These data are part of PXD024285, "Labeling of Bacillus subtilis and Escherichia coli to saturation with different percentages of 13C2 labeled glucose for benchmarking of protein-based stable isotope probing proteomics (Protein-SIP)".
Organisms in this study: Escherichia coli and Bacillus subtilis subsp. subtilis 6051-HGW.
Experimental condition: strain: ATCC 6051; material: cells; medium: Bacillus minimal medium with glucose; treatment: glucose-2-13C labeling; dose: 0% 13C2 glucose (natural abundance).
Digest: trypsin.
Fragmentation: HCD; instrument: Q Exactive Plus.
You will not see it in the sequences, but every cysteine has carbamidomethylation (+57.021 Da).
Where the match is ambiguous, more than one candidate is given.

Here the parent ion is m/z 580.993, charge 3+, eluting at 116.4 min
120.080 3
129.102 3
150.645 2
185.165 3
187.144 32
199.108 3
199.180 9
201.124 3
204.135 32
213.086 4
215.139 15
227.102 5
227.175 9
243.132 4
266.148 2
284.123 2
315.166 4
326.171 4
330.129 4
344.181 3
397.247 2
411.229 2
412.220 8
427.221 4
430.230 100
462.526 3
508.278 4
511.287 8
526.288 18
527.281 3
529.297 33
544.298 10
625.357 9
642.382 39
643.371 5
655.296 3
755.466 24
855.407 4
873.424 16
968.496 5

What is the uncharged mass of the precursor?
Taking the proton mass 1.00728 off the m/z and then multiplying by 3 gives 1739.957 Da.

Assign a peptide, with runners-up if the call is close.
1. TLETVVDDILLVPEGK, high, 99%

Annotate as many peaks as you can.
[(430.23, "y4"), (642.38, "y6"), (529.30, "y5"), (187.14, "a2"), (204.14, "y2"), (755.47, "y7"), (526.29, "b5-H2O"), (873.42, "b8"), (215.14, "b2"), (544.30, "b5"), (199.18, "int IL-CO"), (625.36, "b6-H2O"), (227.18, "int IL"), (511.29, "y5-H2O"), (412.22, "y4-H2O"), (643.37, "b6"), (227.10, "int PE"), (968.50, "b9-H2O"), (243.13, "int LE"), (330.13, "int VDD"), (427.22, "b4-H2O"), (855.41, "b8-H2O"), (315.17, "y3-H2O"), (326.17, "b3-H2O"), (201.12, "int TV"), (199.11, "int PE-CO"), (344.18, "b3"), (129.10, "y1-H2O"), (284.12, "int PEG")]